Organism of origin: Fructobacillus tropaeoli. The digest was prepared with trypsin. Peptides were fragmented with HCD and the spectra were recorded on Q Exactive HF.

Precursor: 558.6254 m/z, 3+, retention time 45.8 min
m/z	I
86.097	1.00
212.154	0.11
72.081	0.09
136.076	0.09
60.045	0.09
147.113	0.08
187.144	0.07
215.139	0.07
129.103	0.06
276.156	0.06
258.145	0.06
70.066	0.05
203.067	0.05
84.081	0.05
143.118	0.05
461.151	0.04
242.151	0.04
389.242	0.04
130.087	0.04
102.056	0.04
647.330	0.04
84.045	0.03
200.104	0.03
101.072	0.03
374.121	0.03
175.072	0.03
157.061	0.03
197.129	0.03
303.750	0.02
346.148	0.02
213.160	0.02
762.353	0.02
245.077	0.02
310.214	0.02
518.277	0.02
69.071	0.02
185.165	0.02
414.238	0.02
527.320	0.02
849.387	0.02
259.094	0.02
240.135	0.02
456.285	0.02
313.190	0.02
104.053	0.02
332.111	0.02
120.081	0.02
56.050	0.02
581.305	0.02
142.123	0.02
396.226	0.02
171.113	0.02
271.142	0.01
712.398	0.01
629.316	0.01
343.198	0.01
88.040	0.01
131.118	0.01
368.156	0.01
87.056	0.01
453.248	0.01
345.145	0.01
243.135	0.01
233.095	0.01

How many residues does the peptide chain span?
Residue count: 16.

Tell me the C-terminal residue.
K (lysine).

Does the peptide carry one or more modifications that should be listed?
None.

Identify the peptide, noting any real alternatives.
ITIQAAGGLSDEEIEK (99%)

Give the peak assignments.
y1: 147.113
y2: 276.156
y3: 389.242
y4: 518.277
y5: 647.330
y6: 762.353
y7: 849.387
b2: 215.139
b4: 456.285
b5: 527.320
b8: 712.398
y1-18: 129.103
y1-17: 130.087
y2-18: 258.145
y5-18: 629.316
b2-18: 197.129
b3-18: 310.214
a2: 187.144
int(GL-28): 143.118
int(GL): 171.113
int(SD-28): 175.072
int(QA): 200.104
int(SD): 203.067
int(IQ): 242.151
int(EI): 243.135
int(DE): 245.077
int(EE): 259.094
int(QAA): 271.142
int(IQA): 313.190
int(SDE): 332.111
int(TIQ): 343.198
int(DEE): 374.121
int(TIQA): 414.238
int(SDEE): 461.151
immonium S: 60.045
immonium E-18: 84.045
immonium K-17: 84.081
immonium L/I: 86.097
immonium D: 88.040
immonium Q: 101.072
immonium E: 102.056

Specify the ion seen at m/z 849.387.
Identity of m/z 849.387: y7 - the last 7 residues (SDEEIEK), charge 1+.

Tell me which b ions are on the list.
b2, b4, b5 and b8.

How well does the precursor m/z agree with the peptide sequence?
Theoretical m/z = 558.6246, thus error = +1.4 ppm.

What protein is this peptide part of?
Chaperone protein DnaK (dnaK, A0ABN9YJH5), residues 470 to 485.